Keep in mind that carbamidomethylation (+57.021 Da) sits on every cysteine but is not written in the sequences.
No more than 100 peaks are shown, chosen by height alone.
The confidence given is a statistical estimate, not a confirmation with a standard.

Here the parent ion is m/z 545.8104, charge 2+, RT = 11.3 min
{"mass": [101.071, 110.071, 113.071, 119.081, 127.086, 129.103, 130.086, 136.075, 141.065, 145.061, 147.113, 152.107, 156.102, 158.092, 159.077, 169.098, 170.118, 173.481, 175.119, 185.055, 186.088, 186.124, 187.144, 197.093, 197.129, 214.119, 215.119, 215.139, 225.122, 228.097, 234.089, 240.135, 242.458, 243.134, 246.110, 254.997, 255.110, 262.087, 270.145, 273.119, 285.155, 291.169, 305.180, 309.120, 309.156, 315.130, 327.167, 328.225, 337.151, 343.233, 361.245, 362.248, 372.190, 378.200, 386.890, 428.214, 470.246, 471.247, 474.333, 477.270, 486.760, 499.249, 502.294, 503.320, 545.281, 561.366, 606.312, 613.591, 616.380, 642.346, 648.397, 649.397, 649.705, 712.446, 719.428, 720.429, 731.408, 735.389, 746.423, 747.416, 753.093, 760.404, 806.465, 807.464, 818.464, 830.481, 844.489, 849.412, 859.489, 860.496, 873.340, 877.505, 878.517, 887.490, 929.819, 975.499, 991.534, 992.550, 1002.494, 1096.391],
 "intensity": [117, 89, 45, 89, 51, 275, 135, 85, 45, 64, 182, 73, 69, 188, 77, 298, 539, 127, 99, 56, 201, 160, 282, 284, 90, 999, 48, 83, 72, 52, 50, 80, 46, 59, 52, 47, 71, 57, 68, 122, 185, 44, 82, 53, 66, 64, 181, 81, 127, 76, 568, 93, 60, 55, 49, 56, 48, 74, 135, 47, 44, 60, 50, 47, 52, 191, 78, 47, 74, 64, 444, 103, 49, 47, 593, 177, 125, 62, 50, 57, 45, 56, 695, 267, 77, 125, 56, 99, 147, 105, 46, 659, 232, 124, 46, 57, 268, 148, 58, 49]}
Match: VNASASSLK[hydroxyisobutyryl]K, 90%
PTMs: hydroxyisobutyrylation on K9 | Molecular formula: C46H83N13O17 | Monoisotopic mass: 1089.6030 Da | Share of listed intensity explained: 57% | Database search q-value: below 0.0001 | Protein: Fascin (Fscn1, Q61553) | Location: 33-42 | Residues the ladder does not order: none
Peak labels: y1-18 at 129.103 | y1-17 at 130.086 | internal AS-18 at 141.065 | y1 at 147.113 | internal NA-28 at 158.092 | internal AS at 159.077 | internal NA at 186.088 | a2 at 186.124 | b2-17 at 197.093 | b2 at 214.119 | internal SAS-18 at 228.097 | internal SAS at 246.110 | internal NAS-18 at 255.110 | internal NAS at 273.119 | b3 at 285.155 | internal LK[hydroxyisobutyryl] at 328.225 | y2-18 at 343.233 | y2 at 361.245 | y2 M+1 at 362.248 | b4 at 372.190 | y3 at 474.333 | y4 at 561.366 | y5 at 648.397 | y5 M+1 at 649.397 | y6 at 719.428 | y6 M+1 at 720.429 | y7 at 806.465 | y7 M+1 at 807.464 | y8-18 at 859.489 | y8-18 M+1 at 860.496 | y8 at 877.505 | y9 at 991.534

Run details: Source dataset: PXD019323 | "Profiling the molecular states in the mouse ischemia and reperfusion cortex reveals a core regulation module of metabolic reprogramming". Source species: Mus musculus. Protein digestion was performed with trypsin. Note that the data were acquired on Q Exactive Plus with HCD fragmentation.